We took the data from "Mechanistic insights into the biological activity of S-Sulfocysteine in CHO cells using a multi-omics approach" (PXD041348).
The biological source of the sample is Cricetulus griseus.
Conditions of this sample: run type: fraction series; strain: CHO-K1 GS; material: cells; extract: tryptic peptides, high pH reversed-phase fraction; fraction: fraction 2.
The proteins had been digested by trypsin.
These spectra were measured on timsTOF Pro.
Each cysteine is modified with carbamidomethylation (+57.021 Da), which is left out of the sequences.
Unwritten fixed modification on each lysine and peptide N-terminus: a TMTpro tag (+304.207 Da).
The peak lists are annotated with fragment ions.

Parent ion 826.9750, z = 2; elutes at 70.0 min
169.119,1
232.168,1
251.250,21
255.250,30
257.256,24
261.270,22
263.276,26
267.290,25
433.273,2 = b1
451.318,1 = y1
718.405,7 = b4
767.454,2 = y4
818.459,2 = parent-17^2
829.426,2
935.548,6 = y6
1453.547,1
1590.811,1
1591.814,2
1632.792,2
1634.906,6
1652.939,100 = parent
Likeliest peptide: QGLDPASQTK 90%
PTMs: only the fixed ones
Mass error: -2.2 ppm
Bonds covered: 4 of 9
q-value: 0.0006
Protein: Kinesin light chain (Klc2, G3I2F0)
Taxon: Cricetulus griseus